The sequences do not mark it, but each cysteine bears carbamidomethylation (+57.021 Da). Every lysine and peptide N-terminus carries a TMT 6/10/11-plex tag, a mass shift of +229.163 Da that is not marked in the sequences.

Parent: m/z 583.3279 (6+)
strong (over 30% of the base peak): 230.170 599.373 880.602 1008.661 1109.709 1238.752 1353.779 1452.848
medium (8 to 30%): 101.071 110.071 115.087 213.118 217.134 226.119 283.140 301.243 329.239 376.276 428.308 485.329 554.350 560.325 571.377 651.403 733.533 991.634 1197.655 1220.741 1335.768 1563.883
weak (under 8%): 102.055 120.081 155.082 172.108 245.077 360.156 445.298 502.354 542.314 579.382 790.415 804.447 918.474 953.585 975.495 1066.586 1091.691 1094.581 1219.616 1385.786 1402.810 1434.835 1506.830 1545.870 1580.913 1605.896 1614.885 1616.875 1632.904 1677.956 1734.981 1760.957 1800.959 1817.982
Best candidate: VVGNPFDSKTEQGPQVDETQFKK (prob. 99%)
Mods: only the fixed ones
Molecular formula: C145[13C]16H256N34[15N]4O47
Calculated mass: 3493.9228 Da
Mass error: +0.3 ppm
Share of listed intensity explained: 85%
From protein: Aldehyde dehydrogenase, mitochondrial (ALDH2, P05091)
Protein positions: 347-369
Protein's organism: Homo sapiens
Order taken from the database: P5-K9, T10-E11
Annotated peaks: 376.28 [y1], 733.53 [y2], 880.60 [y3], 1008.66 [y4], 1109.71 [y5], 1238.75 [y6], 1353.78 [y7], 1452.85 [y8], 1580.91 [y9], 1677.96 [y10], 1734.98 [y11], 329.24 [b1], 428.31 [b2], 485.33 [b3], 599.37 [b4], 1402.81 [b9], 1632.90 [b11], 1760.96 [b12], 1817.98 [b13], 991.63 [y4-NH3], 1091.69 [y5-H2O], 1220.74 [y6-H2O], 1335.77 [y7-H2O], 1434.84 [y8-H2O], 1563.88 [y9-NH3], 1385.79 [b9-NH3], 1614.89 [b11-H2O], 1800.96 [b13-NH3], 301.24 [a1], 571.38 [a4], 155.08 [int(GP)], 226.12 [int(PQ)], 245.08 [int(DE)], 283.14 [int(QGP)], 360.16 [int(PFD)], 445.30 [int(SK)], 542.31 [int(DSK-H2O)], 560.33 [int(DSK)], 804.45 [int(PFDSK)], 101.07 [imm(Q)], 102.06 [imm(E)], 120.08 [imm(F)], 230.17 [tag ion]

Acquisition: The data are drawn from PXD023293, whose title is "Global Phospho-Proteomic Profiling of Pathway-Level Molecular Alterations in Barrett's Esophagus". The sample under study is from Homo sapiens. Sample details: material: esophageal biopsy; multiplexed: Barrett's esophagus, paired adjacent normal and non-Barrett's control biopsies. Digestion: trypsin. Analysis was carried out on Q Exactive HF-X. Peaks come from MaxQuant's processed lists, in which most multiply charged fragments are given as 1+.